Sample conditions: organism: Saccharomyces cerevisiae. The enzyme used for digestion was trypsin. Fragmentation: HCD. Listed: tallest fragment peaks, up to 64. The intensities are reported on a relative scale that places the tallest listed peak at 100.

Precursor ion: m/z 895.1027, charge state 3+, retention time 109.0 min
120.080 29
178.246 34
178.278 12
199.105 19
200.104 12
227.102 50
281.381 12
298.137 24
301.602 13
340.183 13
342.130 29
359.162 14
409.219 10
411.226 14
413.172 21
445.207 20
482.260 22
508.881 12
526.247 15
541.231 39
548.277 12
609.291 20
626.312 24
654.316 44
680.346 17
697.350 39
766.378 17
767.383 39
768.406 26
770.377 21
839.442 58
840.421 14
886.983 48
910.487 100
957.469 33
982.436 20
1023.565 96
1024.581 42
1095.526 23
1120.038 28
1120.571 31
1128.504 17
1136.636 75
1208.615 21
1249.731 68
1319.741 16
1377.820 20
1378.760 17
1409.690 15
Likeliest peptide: FPEAPEVPNFFAEILTDKNDFDK
Est. probability: 90%
Runners-up: none
Modifications: none
Precursor error: +0.3 ppm
Explained intensity: 16%
Bond coverage: 6 of 22
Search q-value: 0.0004
Fragment matches: 766.38 y6 | 982.44 y8 | 1095.53 y9 | 548.28 y9^2 | 1208.62 y10 | 957.47 y16^2 | 1120.04 y19^2 | 445.21 b4 | 770.38 b7 | 120.08 immonium F